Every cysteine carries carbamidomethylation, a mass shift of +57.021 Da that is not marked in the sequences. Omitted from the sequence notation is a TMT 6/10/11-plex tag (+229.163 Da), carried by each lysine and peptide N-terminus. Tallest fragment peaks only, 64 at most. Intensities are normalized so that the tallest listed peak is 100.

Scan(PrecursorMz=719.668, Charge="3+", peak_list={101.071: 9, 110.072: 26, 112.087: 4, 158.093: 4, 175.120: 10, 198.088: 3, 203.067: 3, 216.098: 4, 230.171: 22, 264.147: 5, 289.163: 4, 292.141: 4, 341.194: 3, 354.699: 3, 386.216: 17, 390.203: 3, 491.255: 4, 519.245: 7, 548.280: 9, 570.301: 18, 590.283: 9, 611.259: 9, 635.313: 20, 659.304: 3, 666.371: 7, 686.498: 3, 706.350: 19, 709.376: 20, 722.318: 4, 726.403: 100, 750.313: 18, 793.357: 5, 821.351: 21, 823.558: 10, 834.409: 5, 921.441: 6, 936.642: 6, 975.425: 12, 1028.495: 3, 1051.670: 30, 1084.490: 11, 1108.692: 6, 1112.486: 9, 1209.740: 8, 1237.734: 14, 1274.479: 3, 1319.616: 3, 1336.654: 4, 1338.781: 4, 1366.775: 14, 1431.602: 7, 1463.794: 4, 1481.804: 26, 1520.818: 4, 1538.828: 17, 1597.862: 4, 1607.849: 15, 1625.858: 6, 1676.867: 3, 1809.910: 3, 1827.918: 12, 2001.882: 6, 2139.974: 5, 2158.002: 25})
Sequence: CEACAPGHFGDPSRPGGR, confident, 99%
Elemental formula: C86[13C]4H138N29[15N]O28S2
Calculated monoisotopic mass: 2155.9843 Da
Matched intensity: 50%
Bonds covered: 11 of 17
Order not shown by the fragments: P6-G7, F9-D11, P12-R14
Peak annotations: H immonium = 110.072 | R-NH3 immonium = 112.087 | y1-NH3 = 158.093 | y1 = 175.120 | intact tag = 230.171 | y3 = 289.163 | int(PGH) = 292.141 | int(PSR) = 341.194 | y7-H2O 2+ = 354.699 | y4 = 386.216 | b1 = 390.203 | b2 = 519.245 | b3 = 590.283 | int(PGHFGD) = 611.259 | y7-NH3 = 709.376 | a4 = 722.318 | y7 = 726.403 | b4 = 750.313 | a5 = 793.357 | b5 = 821.351 | b7 = 975.425 | y10-NH3 = 1028.495 | a8 = 1084.490 | b8 = 1112.486 | y13-NH3 = 1319.616 | y13 = 1336.654 | b11 = 1431.602

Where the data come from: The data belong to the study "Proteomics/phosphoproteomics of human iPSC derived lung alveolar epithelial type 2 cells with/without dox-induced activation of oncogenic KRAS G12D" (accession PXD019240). Organism: Homo sapiens. The sample: strain: iPSC line with NKX2-1 GFP and SFTPC tdTomato reporters; material: iPSC-derived alveolar epithelial type 2 cells; genotype: doxycycline-inducible KRAS G12D in AAVS1; extract: whole proteome; tmt mix: doxycycline vs vehicle. Digestion of the proteins employed trypsin. Spectrometer: Q Exactive HF-X. These are deconvoluted peaks, so an ion of higher charge, the precursor included, can appear at its 1+ m/z.